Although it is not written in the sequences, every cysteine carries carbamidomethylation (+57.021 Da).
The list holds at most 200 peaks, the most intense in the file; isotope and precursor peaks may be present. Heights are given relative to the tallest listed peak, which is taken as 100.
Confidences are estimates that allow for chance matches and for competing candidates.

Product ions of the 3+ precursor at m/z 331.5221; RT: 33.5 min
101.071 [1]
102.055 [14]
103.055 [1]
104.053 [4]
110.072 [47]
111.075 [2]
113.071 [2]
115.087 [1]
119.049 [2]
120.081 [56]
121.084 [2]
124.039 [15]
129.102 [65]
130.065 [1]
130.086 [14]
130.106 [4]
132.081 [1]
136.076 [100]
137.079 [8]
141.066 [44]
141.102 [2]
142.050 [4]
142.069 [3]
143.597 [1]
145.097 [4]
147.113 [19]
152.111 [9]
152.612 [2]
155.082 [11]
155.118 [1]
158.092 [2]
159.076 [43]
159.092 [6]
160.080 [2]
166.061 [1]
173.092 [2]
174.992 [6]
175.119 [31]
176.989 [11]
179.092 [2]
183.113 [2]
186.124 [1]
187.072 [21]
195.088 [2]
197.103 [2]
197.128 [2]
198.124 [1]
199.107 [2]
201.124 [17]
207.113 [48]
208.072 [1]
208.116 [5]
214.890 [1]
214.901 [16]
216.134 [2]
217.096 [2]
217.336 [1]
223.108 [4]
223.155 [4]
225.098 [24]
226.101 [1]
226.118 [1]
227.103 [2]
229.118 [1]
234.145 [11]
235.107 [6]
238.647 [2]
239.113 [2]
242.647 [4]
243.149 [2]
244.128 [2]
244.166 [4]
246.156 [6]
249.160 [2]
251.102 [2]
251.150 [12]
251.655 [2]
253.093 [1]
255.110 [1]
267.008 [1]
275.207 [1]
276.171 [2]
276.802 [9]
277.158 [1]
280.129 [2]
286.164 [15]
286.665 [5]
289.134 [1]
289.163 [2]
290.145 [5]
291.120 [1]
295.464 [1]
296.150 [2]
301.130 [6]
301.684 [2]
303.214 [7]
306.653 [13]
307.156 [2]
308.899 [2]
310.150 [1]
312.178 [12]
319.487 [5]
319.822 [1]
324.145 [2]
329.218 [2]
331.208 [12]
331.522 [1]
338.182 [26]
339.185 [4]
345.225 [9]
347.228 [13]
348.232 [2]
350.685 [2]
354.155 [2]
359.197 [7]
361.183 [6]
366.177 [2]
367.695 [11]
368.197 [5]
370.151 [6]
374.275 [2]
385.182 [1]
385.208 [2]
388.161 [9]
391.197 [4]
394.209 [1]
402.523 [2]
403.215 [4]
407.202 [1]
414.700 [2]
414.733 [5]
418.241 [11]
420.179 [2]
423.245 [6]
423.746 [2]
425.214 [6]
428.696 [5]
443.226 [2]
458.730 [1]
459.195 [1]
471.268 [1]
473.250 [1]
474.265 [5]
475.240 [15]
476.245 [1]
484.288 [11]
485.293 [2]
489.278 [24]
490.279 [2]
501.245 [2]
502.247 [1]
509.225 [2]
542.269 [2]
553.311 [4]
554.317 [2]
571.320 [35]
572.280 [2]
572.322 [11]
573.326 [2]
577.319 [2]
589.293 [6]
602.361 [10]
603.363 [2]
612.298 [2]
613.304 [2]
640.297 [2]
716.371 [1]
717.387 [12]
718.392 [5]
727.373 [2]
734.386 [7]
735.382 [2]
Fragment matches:
147.11,y1 +K
303.21,y2 +R
152.11,y2++
418.24,y3 +D
489.28,y4 +A
602.36,y5 +L
301.68,y5++
717.39,y6 +D
359.20,y6++
423.25,y7++ +K
276.17,b2 +FK
391.20,b3 +D
129.10,y1-H2O
130.09,y1-NH3
143.60,y2-NH3++
471.27,y4-H2O
350.69,y6-NH3++
414.73,y7-NH3++
244.13,b4-NH3++
331.52,precursor+++
120.08,immonium F
121.08,immonium F isotope
130.11,y1-H2O isotope
152.61,y2++ isotope
423.75,y7++ isotope
490.28,y4 isotope
603.36,y5 isotope
718.39,y6 isotope
Suggested sequence: FKDLADRK
Posterior probability: 0.99
Elemental formula: C44H73N13O13
Calculated monoisotopic mass: 991.5451 Da
Precursor mass error: -0.6 ppm
Explained intensity: 23%
Bond coverage: 7 of 7
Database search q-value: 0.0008
Neutral mass: 991.544 Da

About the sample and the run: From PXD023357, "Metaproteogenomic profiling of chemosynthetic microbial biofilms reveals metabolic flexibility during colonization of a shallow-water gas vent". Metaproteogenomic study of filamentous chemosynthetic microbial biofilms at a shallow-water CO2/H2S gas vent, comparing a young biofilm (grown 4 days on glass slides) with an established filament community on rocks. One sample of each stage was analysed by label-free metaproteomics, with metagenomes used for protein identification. Conditions of this sample: organism: microbial mat metagenome (Epsilon- and Gammaproteobacteria); material: filamentous microbial biofilm; setting: shallow-water marine gas vent, about 3 m depth; extract: total protein, Laemmli buffer and urea, in-gel trypsin digest; method: label-free nanoLC-MS/MS, C18, Q Exactive HF, data-dependent acquisition. Proteolysis: trypsin.